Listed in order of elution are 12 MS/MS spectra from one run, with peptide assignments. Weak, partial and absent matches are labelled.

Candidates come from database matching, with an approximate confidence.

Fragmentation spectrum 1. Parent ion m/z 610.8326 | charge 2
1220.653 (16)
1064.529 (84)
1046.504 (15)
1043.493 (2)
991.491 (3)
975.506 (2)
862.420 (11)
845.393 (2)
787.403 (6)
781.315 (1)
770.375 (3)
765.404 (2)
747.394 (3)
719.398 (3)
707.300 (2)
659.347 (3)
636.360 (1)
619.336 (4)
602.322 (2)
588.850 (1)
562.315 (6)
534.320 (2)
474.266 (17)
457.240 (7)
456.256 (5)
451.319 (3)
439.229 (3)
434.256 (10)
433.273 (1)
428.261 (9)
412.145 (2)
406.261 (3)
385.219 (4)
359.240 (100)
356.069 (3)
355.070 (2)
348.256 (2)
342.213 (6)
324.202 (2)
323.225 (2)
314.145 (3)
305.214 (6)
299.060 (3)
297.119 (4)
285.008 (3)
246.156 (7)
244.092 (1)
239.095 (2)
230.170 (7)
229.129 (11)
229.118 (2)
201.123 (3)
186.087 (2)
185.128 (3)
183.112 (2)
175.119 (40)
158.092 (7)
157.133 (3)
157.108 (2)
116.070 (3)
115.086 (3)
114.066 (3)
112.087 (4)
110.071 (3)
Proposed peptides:
1. (+304.21)-EQGQN(+0.98)LAR - confident
Error: +2.0 ppm | Backbone bonds with an ion: 7 of 7 | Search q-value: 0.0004 | Neutral mass: 1219.651 Da | Order not shown by the fragments: none
Assignments: 359.240 y3 | 175.119 y1 | 474.266 y4 | 1220.653 prec | 862.420 b5 | 229.129 y2-NH3 | 434.256 b1 | 158.092 y1-NH3 | 246.156 y2 | 457.240 y4-NH3 | 342.213 y3-NH3 | 562.315 b2 | 787.403 y7 | 305.214 whole tag | 456.256 y4-H2O | 619.336 b3 | 112.087 imm R-NH3 | 747.394 b4 | 659.347 y6 | 770.375 y7-NH3 | 201.123 internal-N(+0.98)L-CO | 406.261 a1 | 185.128 internal-LA | 719.398 a4 | 157.133 internal-LA-CO | 314.145 internal-QGQ | 229.118 internal-N(+0.98)L | 186.087 internal-QG | 845.393 b5-NH3 | 534.320 a2 | 157.108 y1-H2O | 975.506 b6 | 602.322 y5 | 244.092 internal-QN(+0.98)

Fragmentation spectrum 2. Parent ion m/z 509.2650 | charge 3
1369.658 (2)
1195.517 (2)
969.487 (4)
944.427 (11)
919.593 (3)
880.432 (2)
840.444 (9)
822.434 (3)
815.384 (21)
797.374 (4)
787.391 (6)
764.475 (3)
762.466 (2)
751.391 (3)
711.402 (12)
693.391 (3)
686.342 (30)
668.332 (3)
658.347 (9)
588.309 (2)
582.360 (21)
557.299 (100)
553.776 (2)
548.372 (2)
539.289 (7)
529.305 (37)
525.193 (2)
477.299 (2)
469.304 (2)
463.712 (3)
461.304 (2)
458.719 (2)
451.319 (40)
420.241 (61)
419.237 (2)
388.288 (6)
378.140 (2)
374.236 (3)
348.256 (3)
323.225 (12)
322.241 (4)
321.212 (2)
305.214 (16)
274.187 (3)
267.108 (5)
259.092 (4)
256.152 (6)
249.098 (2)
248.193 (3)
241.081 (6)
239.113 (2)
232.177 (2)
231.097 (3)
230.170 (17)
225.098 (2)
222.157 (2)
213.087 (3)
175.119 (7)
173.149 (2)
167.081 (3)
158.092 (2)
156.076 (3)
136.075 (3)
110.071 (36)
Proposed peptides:
1. (+304.21)-N(+0.98)HEEEMK(+304.21) - confident
Error: -0.5 ppm | Backbone bonds with an ion: 6 of 6 | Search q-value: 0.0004 | Neutral mass: 1524.773 Da | Order not shown by the fragments: none
Assignments: 557.299 b2 | 420.241 b1 | 451.319 y1 | 529.305 a2 | 110.071 imm H | 686.342 b3 | 582.360 y2 | 815.384 b4 | 305.214 whole tag | 711.402 y3 | 944.427 b5 | 840.444 y4 | 658.347 a3 | 539.289 b2-H2O | 787.391 a4 | 241.081 internal-EE-H2O | 267.108 internal-HE | 969.487 y5 | 259.092 internal-EE | 797.374 b4-H2O | 231.097 internal-EE-CO | 693.391 y3-H2O | 822.434 y4-H2O | 668.332 b3-H2O | 463.712 b5-H2O++ | 249.098 internal-HE-H2O | 525.193 internal-HEEE | 239.113 internal-HE-CO | 553.776 y6++

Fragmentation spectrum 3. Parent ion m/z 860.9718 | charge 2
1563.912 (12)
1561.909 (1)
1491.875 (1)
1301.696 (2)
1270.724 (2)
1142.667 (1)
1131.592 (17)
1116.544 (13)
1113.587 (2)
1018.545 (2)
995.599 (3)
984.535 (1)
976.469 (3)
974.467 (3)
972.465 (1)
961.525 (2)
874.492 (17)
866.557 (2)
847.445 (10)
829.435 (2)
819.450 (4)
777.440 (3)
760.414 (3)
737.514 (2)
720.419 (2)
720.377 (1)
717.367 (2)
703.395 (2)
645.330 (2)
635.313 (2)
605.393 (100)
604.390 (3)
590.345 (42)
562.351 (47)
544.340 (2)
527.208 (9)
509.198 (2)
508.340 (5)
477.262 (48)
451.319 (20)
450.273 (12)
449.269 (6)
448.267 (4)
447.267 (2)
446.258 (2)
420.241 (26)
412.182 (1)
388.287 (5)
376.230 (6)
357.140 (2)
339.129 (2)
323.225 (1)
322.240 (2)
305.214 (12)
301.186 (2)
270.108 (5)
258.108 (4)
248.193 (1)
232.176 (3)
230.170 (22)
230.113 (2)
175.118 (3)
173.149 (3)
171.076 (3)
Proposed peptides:
1. (+304.21)-DGIP(+15.99)GSPGDPGK(+304.21) - fairly confident
Error: +0.1 ppm | Backbone bonds with an ion: 11 of 11 | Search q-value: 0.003 | Neutral mass: 1719.929 Da | Order not shown by the fragments: none
Assignments: 605.393 y3 | 477.262 b2 | 562.351 a3 | 590.345 b3 | 420.241 b1 | 451.319 y1 | 874.492 y6 | 1131.592 y9 | 1116.544 b9 | 305.214 whole tag | 847.445 b6 | 527.208 internal-P(+15.99)GSPGD | 449.269 a2 | 508.340 y2 | 270.108 internal-PGD | 819.450 a6 | 258.108 internal-P(+15.99)GS | 760.414 b5 | 777.440 y5 | 171.076 internal-P(+15.99)G | 961.525 y7 | 1018.545 y8 | 829.435 b6-H2O | 703.395 b4 | 357.140 internal-SPGD | 1113.587 y9-H2O | 720.419 y4 | 1301.696 y11 | 412.182 internal-P(+15.99)GSPG

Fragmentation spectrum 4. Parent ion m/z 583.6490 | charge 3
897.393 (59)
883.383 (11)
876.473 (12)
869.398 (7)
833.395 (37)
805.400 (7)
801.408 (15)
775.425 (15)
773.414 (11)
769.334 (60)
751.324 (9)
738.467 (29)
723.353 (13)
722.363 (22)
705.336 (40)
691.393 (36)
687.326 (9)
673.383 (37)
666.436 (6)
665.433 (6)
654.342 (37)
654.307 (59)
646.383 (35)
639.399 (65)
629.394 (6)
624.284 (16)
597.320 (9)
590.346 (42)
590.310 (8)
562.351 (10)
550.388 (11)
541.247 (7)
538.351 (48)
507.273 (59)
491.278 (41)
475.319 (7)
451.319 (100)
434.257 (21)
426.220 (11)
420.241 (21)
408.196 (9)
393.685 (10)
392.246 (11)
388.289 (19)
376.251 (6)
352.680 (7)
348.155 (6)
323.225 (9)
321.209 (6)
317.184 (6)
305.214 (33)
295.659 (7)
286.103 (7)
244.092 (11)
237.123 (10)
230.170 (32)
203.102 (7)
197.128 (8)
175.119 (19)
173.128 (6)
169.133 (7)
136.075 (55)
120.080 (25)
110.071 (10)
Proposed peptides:
1. (+304.21)-SDM(+15.99)DQIVTSK(+304.21) picked at isotope +1 - fairly confident
Backbone bonds with an ion: 9 of 9 | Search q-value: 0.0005 | Neutral mass: 1747.925 Da (M+1 peak) | Order not shown by the fragments: none
Assignments: 451.319 y1 | 639.399 y3 | 769.334 b4 | 654.307 b3 | 897.393 b5 | 507.273 b2 | 538.351 y2 | 705.336 b4-CH4SO | 833.395 b5-CH4SO | 305.214 whole tag | 738.467 y4 | 392.246 b1 | 751.324 b4-H2O | 590.310 b3-CH4SO | 869.398 a5

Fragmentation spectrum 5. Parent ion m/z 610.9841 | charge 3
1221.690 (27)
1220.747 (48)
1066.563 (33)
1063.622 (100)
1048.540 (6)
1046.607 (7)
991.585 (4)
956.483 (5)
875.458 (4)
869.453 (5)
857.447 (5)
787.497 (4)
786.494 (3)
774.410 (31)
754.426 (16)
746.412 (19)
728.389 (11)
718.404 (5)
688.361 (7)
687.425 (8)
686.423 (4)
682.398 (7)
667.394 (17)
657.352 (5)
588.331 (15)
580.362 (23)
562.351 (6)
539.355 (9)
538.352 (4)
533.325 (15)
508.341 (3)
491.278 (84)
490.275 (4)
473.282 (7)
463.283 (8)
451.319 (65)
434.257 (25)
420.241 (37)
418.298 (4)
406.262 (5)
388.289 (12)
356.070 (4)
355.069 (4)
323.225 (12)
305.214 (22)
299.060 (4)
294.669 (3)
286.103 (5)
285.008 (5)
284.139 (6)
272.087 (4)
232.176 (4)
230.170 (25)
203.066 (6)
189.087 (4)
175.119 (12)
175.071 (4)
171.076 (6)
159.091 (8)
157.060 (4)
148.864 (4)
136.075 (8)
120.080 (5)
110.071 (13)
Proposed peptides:
1. (+304.21)-DAPWTSN(+0.98)SSEK(+304.21) - confident
Error: +0.7 ppm | Backbone bonds with an ion: 10 of 10 | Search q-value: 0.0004 | Neutral mass: 1829.930 Da | Order not shown by the fragments: none
Assignments: 491.278 b2 | 451.319 y1 | 420.241 b1 | 774.410 b4 | 580.362 y2 | 305.214 whole tag | 746.412 a4 | 667.394 y3 | 754.426 y4 | 588.331 b3 | 463.283 a2 | 159.091 imm W | 562.351 y2-H2O | 956.483 y6 | 869.453 y5 | 857.447 b5-H2O | 875.458 b5

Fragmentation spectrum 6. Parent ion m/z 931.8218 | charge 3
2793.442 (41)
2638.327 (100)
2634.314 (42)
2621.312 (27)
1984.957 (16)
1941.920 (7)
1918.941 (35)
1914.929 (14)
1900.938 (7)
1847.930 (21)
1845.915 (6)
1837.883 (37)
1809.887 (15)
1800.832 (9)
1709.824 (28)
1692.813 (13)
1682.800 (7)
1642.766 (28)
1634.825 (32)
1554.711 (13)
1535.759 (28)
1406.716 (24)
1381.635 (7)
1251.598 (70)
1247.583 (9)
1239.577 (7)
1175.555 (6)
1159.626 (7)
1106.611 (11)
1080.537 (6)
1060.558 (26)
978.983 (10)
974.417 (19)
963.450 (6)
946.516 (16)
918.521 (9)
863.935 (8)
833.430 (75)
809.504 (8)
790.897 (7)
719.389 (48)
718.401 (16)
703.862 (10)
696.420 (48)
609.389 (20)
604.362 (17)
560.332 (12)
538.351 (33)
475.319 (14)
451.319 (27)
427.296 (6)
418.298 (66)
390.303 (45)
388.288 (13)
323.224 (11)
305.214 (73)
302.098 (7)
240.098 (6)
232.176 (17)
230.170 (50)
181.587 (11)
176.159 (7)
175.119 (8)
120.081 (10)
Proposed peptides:
1. (+304.21)-LGEDNINVVEGNEQFISASK(+304.21) + a sodium ion in place of a proton (+21.982 Da) (site open) - fairly confident
Neutral mass: 2792.444 Da
Assignments: 833.430 b5 | 305.214 whole tag | 418.298 b1 | 719.389 b4 | 696.420 y4 | 390.303 a1 | 2793.442 prec | 1837.883 b14 | 538.351 y2 | 1634.825 y12 | 1709.824 b13 | 1535.759 y11 | 451.319 y1 | 1060.558 b7 | 1406.716 y10 | 1847.930 y14 | 609.389 y3 | 604.362 b3 | 946.516 b6 | 1984.957 b15 | 1809.887 a14 | 475.319 b2 | 1692.813 b13-NH3 | 120.081 imm F | 703.862 y10++ | 918.521 a6 | 809.504 y5 | 1159.626 b8 | 302.098 internal-GED

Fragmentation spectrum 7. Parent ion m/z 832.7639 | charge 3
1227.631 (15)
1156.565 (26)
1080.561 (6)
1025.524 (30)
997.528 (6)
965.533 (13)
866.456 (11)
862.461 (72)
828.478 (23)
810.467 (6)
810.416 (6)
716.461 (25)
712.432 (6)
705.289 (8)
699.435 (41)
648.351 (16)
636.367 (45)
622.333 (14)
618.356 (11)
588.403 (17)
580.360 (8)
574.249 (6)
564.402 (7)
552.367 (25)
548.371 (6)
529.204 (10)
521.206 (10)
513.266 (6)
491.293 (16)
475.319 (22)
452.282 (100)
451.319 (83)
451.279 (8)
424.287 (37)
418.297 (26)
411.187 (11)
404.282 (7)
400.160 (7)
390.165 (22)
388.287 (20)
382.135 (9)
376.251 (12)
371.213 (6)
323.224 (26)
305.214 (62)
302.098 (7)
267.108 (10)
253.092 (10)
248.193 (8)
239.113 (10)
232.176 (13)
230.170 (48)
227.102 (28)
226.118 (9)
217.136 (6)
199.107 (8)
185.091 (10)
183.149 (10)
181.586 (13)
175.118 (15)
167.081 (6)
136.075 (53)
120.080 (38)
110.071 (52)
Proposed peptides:
1. (+304.21)-FPSPEYMIFDHEFTK(+304.21) - confident
Error: +0.3 ppm | Backbone bonds with an ion: 12 of 14 | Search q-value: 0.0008 | Neutral mass: 2495.270 Da | Order not shown by the fragments: P2-S3, P4-E5
Assignments: 452.282 b1 | 451.319 y1 | 862.461 b5 | 305.214 whole tag | 136.075 imm Y | 110.071 imm H | 636.367 b3 | 699.435 y3 | 120.080 imm F | 424.287 a1 | 1025.524 b6 | 227.102 internal-PE | 1156.565 b7 | 552.367 y2 | 828.478 y4 | 390.165 internal-PEY | 1227.631 y7 | 965.533 y5 | 411.187 internal-PSPE | 618.356 b3-H2O | 521.206 internal-PEYM | 185.091 internal-PS | 239.113 internal-HE-CO | 267.108 internal-HE | 529.204 internal-FDHE | 253.092 internal-DH | 382.135 internal-DHE | 705.289 internal-PSPEYM | 199.107 internal-PE-CO | 400.160 internal-FDH | 1080.561 y6 | 997.528 a6 | 574.249 internal-PSPEY | 810.467 y4-H2O | 167.081 internal-PS-H2O

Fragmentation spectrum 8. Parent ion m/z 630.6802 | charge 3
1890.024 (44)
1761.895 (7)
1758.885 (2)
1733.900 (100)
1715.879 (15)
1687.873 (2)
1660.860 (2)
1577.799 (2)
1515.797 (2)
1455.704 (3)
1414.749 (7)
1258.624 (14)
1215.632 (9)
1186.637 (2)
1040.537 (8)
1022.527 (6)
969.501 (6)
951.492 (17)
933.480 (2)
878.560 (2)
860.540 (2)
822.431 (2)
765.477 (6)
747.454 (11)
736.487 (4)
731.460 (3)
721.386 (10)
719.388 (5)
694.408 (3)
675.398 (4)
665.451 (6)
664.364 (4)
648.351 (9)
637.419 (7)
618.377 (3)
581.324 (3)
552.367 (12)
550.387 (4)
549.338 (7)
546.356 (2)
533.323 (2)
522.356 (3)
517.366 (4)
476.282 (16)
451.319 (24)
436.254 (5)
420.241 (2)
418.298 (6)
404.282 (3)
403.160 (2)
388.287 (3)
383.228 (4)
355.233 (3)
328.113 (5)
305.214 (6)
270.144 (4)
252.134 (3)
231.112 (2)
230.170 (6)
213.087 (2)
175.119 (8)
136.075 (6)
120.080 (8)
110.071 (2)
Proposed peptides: no reliable match
Neutral mass: 1889.019 Da

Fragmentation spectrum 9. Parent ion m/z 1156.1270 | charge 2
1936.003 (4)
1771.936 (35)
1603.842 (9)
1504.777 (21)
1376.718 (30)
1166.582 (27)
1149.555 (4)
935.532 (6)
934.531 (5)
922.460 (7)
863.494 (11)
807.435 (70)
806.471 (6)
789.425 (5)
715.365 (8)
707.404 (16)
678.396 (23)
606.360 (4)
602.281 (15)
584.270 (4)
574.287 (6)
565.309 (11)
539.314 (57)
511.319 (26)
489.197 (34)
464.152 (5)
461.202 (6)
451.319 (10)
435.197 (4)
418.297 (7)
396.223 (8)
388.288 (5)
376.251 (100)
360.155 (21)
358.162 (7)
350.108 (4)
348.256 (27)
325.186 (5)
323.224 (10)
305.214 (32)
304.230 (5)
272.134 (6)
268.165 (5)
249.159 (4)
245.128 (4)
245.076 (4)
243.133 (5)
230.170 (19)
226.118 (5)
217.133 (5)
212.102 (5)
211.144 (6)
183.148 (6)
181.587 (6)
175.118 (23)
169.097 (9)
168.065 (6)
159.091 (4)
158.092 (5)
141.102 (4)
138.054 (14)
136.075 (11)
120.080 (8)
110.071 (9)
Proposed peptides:
1. (+304.21)-AYPAVGAPIPFDEILYNR picked at isotope +1 - confident
Backbone bonds with an ion: 12 of 17 | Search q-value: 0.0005 | Neutral mass: 2310.239 Da (M+1 peak) | Order not shown by the fragments: P3-A4, P8-I9, P10-F11, L15-N17
Assignments: 376.251 b1 | 807.435 y6 | 539.314 b2 | 1771.936 y16 | 489.197 internal-PFDE | 305.214 whole tag | 1376.718 y11 | 348.256 a1 | 1166.582 y9 | 511.319 a2 | 175.118 y1 | 678.396 y5 | 1504.777 y13 | 360.155 internal-PFD | 707.404 b4 | 602.281 internal-PFDEI | 136.075 imm Y | 863.494 b6 | 565.309 y4 | 169.097 internal-PA | 1603.842 y14 | 396.223 internal-PAVGA | 120.080 imm F | 715.365 internal-PFDEIL | 358.162 internal-DEI | 922.460 y7 | 211.144 internal-PI | 272.134 y2-NH3 | 806.471 b5 | 935.532 b7 M+1 | 183.148 internal-PI-CO | 268.165 internal-PAV | 217.133 internal-PF-CO | 934.531 b7 | 789.425 y6-H2O | 226.118 internal-GAP | 243.133 internal-EI | 325.186 internal-PAVG | 158.092 y1-NH3 | 245.128 internal-PF | 435.197 y3-NH3 | 141.102 internal-PA-CO | 1149.555 y9-NH3 | 245.076 internal-DE

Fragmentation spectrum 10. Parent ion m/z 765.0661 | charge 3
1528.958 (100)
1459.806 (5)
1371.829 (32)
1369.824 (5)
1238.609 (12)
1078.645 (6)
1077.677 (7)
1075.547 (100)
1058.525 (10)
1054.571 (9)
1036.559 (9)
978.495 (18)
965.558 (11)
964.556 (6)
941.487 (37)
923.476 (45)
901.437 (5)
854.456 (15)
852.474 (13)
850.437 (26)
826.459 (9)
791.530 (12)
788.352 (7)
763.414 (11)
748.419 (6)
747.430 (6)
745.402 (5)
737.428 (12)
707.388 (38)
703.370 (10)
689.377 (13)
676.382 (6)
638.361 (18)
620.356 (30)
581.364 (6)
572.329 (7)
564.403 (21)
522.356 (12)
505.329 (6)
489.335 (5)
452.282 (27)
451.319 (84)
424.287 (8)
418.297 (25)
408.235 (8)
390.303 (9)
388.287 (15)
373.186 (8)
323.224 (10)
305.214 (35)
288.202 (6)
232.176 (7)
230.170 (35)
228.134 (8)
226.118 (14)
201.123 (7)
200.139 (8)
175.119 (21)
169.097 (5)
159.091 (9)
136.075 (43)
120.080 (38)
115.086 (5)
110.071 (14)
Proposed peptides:
1. (+304.21)-LSDSFSLYPQFMFHLR picked at isotope +1 - confident
Backbone bonds with an ion: 14 of 15 | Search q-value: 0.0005 | Neutral mass: 2292.176 Da (M+1 peak) | Order not shown by the fragments: F13-H14
Assignments: 1075.547 y8 | 923.476 b6-H2O | 136.075 imm Y | 120.080 imm F | 707.388 b4 | 941.487 b6 | 305.214 whole tag | 620.356 b3 | 850.437 y6 | 418.297 b1 | 175.119 y1 | 978.495 y7 | 854.456 b5 | 110.071 imm H | 226.118 internal-PQ | 689.377 b4-H2O | 1238.609 y9 | 1058.525 y8-NH3 | 703.370 y5 | 390.303 a1 | 1036.559 b7-H2O | 826.459 a5 | 1054.571 b7 | 408.235 y3-NH3 | 373.186 internal-PQF | 788.352 internal-PQFMFH | 572.329 y4 | 201.123 internal-SL | 505.329 b2 | 288.202 y2

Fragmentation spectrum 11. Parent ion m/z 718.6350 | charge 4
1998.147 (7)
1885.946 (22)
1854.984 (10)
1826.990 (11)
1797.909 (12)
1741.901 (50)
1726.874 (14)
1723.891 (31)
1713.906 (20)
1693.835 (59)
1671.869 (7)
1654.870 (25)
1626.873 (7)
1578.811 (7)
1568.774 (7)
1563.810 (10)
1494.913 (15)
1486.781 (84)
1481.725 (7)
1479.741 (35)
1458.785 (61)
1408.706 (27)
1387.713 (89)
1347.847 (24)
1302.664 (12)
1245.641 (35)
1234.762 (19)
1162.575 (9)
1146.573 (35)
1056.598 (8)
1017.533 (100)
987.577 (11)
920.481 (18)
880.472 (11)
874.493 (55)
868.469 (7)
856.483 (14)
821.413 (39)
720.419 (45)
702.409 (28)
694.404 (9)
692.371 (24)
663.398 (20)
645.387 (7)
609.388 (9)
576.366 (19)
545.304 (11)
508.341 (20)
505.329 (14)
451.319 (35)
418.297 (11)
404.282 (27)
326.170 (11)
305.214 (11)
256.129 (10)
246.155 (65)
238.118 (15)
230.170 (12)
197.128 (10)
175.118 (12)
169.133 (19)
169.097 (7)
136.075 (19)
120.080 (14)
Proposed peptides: unassigned
Neutral mass: 2870.511 Da

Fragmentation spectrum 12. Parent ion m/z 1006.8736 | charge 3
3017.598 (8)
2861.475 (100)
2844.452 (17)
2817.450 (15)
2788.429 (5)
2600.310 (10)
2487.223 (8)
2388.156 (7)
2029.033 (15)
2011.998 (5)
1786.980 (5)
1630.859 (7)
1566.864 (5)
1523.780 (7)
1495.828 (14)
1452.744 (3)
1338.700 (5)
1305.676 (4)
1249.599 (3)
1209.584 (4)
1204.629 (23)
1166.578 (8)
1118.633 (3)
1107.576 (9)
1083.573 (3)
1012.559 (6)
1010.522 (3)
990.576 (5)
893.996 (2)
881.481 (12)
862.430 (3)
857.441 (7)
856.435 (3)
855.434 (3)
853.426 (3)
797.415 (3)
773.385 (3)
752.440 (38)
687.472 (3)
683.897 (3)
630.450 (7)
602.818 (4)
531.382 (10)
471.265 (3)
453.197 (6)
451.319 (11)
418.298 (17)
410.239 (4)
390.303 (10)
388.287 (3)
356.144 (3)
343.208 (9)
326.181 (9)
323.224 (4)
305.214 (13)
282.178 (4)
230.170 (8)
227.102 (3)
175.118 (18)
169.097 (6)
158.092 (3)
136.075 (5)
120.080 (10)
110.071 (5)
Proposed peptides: unassigned
Neutral mass: 3017.599 Da

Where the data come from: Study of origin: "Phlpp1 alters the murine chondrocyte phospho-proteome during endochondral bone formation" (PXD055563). Species sampled: Mus musculus. Sample details: material: chondrocytes; extract: total protein (unenriched); fraction: 09. The protein sample was treated with trypsin for digestion. The experiment used Orbitrap Fusion Lumos as its mass spectrometer.